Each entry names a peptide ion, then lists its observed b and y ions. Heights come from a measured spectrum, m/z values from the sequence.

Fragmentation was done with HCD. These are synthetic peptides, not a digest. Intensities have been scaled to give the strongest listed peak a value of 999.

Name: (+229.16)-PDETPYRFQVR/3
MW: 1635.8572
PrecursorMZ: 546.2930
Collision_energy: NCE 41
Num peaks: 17
175.1190 999 y1+
274.1874 80 y2+
353.2114 20 y5++
402.2459 110 y3+
442.2499 949 b2+
483.2694 150 y7++
533.7933 330 y8++
544.7823 90 b7++
549.3143 370 y4+
571.2925 679 b3+
598.3146 500 y9++
618.3165 40 b8++
655.8280 130 y10++
672.3402 400 b4+
682.3458 150 b9++
932.4563 70 b6+
965.5316 40 y7+

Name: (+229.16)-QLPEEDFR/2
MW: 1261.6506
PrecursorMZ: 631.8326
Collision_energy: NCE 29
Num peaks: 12
175.1190 40 y1+
322.1874 999 y2+
358.2288 110 b1+
437.2143 30 y3+
471.3128 180 b2+
566.2569 40 y4+
697.4082 50 b4+
792.3522 70 y6+
826.4508 40 b5+
905.4363 40 y7+
941.4777 569 b6+
1088.5461 20 b7+

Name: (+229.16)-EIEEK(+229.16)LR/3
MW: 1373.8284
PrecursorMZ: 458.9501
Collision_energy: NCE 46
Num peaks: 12
175.1190 999 y1+
288.2030 110 y2+
323.2341 50 y3++
359.2128 589 b1+
387.7554 30 y4++
472.2969 340 b2+
508.8187 70 y6++
544.3236 70 b5++
601.3395 340 b3+
730.3821 190 b4+
903.5461 50 y5+
1016.6302 30 y6+